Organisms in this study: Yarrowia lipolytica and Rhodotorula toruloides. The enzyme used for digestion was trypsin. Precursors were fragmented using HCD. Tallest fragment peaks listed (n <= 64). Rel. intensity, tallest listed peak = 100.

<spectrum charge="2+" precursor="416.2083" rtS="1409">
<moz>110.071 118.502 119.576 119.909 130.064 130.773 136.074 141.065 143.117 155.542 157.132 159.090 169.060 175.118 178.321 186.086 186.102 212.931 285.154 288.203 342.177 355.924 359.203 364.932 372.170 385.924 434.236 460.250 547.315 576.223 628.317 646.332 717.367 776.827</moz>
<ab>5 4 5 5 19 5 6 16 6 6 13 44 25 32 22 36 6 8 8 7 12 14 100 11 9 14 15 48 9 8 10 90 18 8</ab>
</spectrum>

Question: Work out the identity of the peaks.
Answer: y3 = 359.203 | y5 = 646.332 | y4 = 460.250 | immonium W = 159.090 | b2 = 186.086 | y1 = 175.118 | b2-NH3 = 169.060 | y3-NH3 = 342.177 | y5-H2O = 628.317 | b3 = 372.170

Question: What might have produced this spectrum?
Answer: ANWTPSR, good, 95%

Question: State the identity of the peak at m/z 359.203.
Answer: m/z 359.203 is assigned as y3, that is, the last 3 residues (PSR), charge 1+.

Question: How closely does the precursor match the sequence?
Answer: The calculated m/z is 416.2090, so the error is -1.7 ppm.

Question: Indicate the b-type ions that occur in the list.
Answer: b2 and b3.